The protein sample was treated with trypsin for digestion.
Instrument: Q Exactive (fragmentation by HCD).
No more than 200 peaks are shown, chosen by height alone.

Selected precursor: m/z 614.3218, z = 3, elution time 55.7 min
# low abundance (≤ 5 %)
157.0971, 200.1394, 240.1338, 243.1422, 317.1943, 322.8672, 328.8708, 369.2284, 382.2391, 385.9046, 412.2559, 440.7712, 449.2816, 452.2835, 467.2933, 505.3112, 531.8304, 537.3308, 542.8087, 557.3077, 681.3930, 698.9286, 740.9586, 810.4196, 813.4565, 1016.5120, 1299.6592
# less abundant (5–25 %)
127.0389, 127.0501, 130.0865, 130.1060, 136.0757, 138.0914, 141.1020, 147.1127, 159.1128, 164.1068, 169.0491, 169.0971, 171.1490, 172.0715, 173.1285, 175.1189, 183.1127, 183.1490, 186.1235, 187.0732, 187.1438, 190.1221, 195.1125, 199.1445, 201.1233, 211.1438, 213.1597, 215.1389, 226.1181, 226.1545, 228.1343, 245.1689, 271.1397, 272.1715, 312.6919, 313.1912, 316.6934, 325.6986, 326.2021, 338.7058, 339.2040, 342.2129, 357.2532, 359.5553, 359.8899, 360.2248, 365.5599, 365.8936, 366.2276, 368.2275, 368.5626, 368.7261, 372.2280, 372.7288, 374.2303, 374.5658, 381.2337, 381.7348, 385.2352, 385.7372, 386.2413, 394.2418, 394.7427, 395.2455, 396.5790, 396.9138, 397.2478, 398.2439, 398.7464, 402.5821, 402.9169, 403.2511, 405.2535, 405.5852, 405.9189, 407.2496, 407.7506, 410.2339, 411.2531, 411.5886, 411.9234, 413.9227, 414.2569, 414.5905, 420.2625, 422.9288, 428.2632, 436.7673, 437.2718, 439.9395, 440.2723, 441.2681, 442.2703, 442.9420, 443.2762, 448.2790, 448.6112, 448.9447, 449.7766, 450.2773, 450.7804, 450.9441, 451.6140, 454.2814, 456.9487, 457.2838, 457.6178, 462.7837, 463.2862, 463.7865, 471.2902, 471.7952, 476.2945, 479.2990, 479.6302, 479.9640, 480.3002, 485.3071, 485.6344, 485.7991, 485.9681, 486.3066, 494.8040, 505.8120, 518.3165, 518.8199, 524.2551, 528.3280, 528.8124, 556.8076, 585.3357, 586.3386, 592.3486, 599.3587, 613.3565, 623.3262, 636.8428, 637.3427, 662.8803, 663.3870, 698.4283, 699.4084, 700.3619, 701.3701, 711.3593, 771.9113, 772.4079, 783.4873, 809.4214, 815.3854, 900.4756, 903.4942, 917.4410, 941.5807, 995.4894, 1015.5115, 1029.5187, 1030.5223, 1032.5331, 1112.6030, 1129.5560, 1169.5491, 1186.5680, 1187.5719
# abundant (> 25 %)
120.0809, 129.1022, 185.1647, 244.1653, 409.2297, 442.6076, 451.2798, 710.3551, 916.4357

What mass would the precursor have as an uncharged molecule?
Taking the proton mass 1.00728 off the m/z and then multiplying by 3 gives 1839.944 Da.

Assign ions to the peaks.
175.12 (y1 +R); 272.17 (y2 +P); 409.23 (y3 +H); 524.26 (y4 +D); 623.33 (y5 +V); 710.36 (y6 +S); 809.42 (y7 +V); 995.49 (y9 +GE); 699.41 (b6); 903.49 (b8 +FG); 1032.53 (b9 +E); 339.20 (b3-NH3); 226.15 (b4-H2O++); 681.39 (b6-H2O); 1015.51 (b9-NH3); 120.08 (immonium F); 410.23 (y3 isotope); 711.36 (y6 isotope); 810.42 (y7 isotope); 1016.51 (b9-NH3 isotope)

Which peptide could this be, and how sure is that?
KLNLETFGEVSVDHPR (firm, 99%)